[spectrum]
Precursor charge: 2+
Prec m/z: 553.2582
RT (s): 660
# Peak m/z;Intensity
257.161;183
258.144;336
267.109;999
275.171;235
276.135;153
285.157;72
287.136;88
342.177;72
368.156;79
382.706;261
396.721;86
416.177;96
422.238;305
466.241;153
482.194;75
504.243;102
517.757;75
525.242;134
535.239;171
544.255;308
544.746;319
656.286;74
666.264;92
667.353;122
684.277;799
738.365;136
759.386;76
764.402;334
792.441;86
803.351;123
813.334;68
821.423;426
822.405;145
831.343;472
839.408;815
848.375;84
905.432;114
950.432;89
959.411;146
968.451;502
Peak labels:
y(2) +QK: 275.171
y(3) +F: 422.238
y(6) +NAM: 738.365
y(7) +T: 839.408
y(8) +E: 968.451
b(2) +HE: 267.109
b(3) +T: 368.156
b(4) +N: 482.194
b(6) +AM: 684.277
b(7) +F: 831.343
b(7)^2+: 416.177
b(8) +Q: 959.411
y(2)-H2O: 257.161
y(2)-NH3: 258.144
y(8)-H2O: 950.432
b(6)-H2O: 666.264
b(7)-H2O: 813.334
a(6): 656.286
a(7): 803.351
parent-H2O^2+: 544.255
parent-NH3^2+: 544.746
int. FQ: 276.135
int. TNA: 287.136
Peptide candidates:
* HETNAMFQK, probability 99%
Formula: C47H72N14O15S | Theoretical neutral mass: 1104.5022 Da

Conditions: Sample from Myxococcus xanthus DK 1622. Conditions of this sample: strain: DK1622 background; material: cells. The proteins were cleaved with trypsin. Setup: Orbitrap Exploris 480, HCD.